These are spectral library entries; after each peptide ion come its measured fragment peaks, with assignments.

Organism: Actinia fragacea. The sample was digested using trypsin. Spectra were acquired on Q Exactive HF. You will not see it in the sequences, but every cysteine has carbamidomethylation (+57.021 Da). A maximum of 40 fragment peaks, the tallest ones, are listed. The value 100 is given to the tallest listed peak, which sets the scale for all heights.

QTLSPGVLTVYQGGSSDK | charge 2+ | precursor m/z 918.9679
```text
101.071 [15] <a1>
129.102 [11] <y1-H2O>
136.075 [8] <imm Y>
147.112 [8] <y1>
175.118 [11]
185.091 [9] <SP internal>
201.122 [9] <LS internal>
202.117 [7] <a2>
212.102 [20] <b2-H2O>
226.154 [10]
230.112 [25] <b2>
254.148 [13] <PGV internal>
325.184 [20] <b3-H2O>
326.168 [7] <b3-NH3>
343.195 [14] <b3>
394.206 [14]
395.190 [9]
412.216 [17] <b4-H2O>
413.198 [14] <b4-NH3>
430.227 [17] <b4>
541.282 [10]
550.243 [19] <y6>
614.321 [10]
640.351 [10]
678.299 [9] <y7>
704.354 [17] <y14^2>
824.453 [20]
841.365 [35] <y8>
895.493 [11]
909.963 [29] <p-H2O^2>
940.431 [14] <y9>
1023.548 [8]
1041.477 [34] <y10>
1151.607 [7]
1154.563 [44] <y11>
1264.689 [15]
1310.647 [19] <y13>
1407.704 [100] <y14>
1494.736 [28] <y15>
1607.799 [10] <y16>
```
Conf.: almost certain

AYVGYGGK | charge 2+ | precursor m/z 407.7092
```text
102.055 [5]
110.071 [12]
115.086 [7]
120.080 [6]
129.102 [31] <y1-H2O>
130.086 [12] <y1-NH3>
136.075 [100] <imm Y>
143.081 [4]
143.117 [3]
147.112 [21] <y1>
159.091 [3]
171.076 [3]
171.148 [4]
175.118 [7]
185.091 [3]
186.123 [4] <y2-H2O>
193.096 [3]
197.127 [3]
204.133 [12] <y2>
207.112 [81] <a2>
212.102 [5]
226.154 [3]
235.106 [26] <b2>
235.143 [8] <YV-CO internal>
244.164 [7]
261.154 [34] <y3>
263.137 [3] <YV internal>
272.171 [3]
325.185 [6]
336.206 [9]
372.217 [3]
424.217 [14] <y4>
424.253 [3]
481.237 [49] <y5>
562.294 [4]
573.331 [4]
574.350 [3]
580.305 [57] <y6>
671.404 [5]
743.364 [5] <y7>
```
Conf.: almost certain

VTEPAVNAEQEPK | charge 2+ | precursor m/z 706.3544
```text
102.055 [21] <imm E>
110.071 [7]
128.106 [7]
129.102 [8] <y1-H2O>
136.075 [8]
141.102 [15] <PA-CO internal>
143.117 [10]
147.112 [7] <y1>
169.096 [34] <PA internal>
173.128 [20] <a2>
183.112 [74] <b2-H2O>
187.143 [8]
201.122 [30] <b2>
213.086 [11] <TE-H2O internal>
215.138 [7]
216.097 [7]
229.117 [8]
230.112 [13]
231.096 [7] <TE internal>
244.164 [36] <y2>
264.100 [9]
268.164 [12] <PAV internal>
312.154 [28] <b3-H2O>
351.201 [13]
355.195 [8] <y3-H2O>
370.170 [13]
469.237 [9]
501.264 [9] <y4>
541.774 [85] <y10^2>
582.283 [7] <PAVNAE internal>
630.305 [13] <y5>
701.341 [20] <y6>
791.318 [10]
798.359 [8] <y7-NH3>
815.384 [66] <y7>
839.385 [21]
914.453 [37] <y8>
985.489 [24] <y9>
1082.542 [100] <y10>
1211.579 [15] <y11>
```
Conf.: almost certain